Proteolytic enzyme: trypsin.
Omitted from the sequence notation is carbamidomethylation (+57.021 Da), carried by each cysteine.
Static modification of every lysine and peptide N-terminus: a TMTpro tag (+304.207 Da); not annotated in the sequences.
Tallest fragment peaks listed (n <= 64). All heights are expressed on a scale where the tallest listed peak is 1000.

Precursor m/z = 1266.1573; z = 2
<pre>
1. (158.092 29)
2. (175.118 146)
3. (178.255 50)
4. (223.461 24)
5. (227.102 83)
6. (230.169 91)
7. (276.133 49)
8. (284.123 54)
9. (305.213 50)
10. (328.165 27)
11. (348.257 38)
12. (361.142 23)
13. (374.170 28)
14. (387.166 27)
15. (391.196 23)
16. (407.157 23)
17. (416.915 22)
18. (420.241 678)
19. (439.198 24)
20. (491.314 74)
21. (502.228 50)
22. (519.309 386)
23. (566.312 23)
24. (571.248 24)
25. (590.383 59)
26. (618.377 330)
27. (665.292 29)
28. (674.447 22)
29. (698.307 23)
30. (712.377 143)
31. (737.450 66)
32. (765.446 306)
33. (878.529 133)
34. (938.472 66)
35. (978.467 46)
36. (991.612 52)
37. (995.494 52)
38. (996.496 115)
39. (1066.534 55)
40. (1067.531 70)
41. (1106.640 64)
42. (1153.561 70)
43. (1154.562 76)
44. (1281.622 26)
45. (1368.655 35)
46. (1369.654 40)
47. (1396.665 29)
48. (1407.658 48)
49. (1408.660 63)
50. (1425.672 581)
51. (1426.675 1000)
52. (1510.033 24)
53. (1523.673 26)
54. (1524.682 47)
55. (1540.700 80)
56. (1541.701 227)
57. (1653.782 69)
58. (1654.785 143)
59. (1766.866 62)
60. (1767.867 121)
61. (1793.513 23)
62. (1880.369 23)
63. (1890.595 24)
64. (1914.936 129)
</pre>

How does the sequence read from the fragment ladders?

Precursor (2+) at m/z 1266.1573: neutral mass 2530.300 Da.

y ions: C-terminus first, starting mass water plus a proton (19.018):
y1 175.118: +156.100 = R
y 712.377: +537.259 = an unread stretch
y 938.472: +226.095 = a gap that may be E + P (this step gives no order)
y 995.494: +57.022 = G
y 1066.534: +71.040 = A
y 1153.561: +87.027 = S
y 1281.622: +128.061 = Q
y 1368.655: +87.033 = S
y 1425.672: +57.017 = G
y 1540.700: +115.028 = D
y 1653.782: +113.082 = L/I
y 1766.866: +113.084 = L/I
Intact peptide (MH+) less the final y ion: 764.44 = an unread stretch

b-ion series, N-terminus onward, starting at 1.007 (a proton):
b1 420.241: +419.234 = D with the terminal +304.21
b2 519.309: +99.068 = V
b3 618.377: +99.068 = V
b4 765.446: +147.069 = F
b5 878.529: +113.083 = L/I
b6 991.612: +113.083 = L/I
b7 1106.640: +115.028 = D

Putting the steps together: DVVFLLDGSQSAG<226.095><537.259>R. This is not a full sequence. Each L may be isoleucine.

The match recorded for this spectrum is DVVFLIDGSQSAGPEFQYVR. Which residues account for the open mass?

226.095 = PE (calculated 226.095)
537.259 = FQYV (calculated 537.259)
Its calculated mass is 2530.303 Da, and the precursor gives 2530.300.

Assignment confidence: 0.99
Labelled peaks: 175.118 (y1) | 712.377 (y5) | 938.472 (y7) | 995.494 (y8) | 1066.534 (y9) | 1153.561 (y10) | 1281.622 (y11) | 1368.655 (y12) | 1425.672 (y13) | 1540.700 (y14) | 1653.782 (y15) | 1766.866 (y16) | 420.241 (b1) | 519.309 (b2) | 618.377 (b3) | 765.446 (b4) | 878.529 (b5) | 991.612 (b6) | 1106.640 (b7) | 158.092 (y1-NH3) | 978.467 (y8-NH3) | 1407.658 (y13-H2O) | 1523.673 (y14-NH3) | 491.314 (a2) | 590.383 (a3) | 737.450 (a4) | 227.102 (internal-PE) | 276.133 (internal-FQ) | 284.123 (internal-GPE) | 374.170 (internal-PEF) | 391.196 (internal-QYV) | 439.198 (internal-FQY) | 502.228 (internal-PEFQ) | 665.292 (internal-PEFQY) | 305.213 (whole tag) | 1067.531 (y9 isotope) | 1154.562 (y10 isotope) | 1369.654 (y12 isotope) | 1408.660 (y13-H2O isotope) | 1426.675 (y13 isotope) | 1524.682 (y14-NH3 isotope) | 1767.867 (y16 isotope)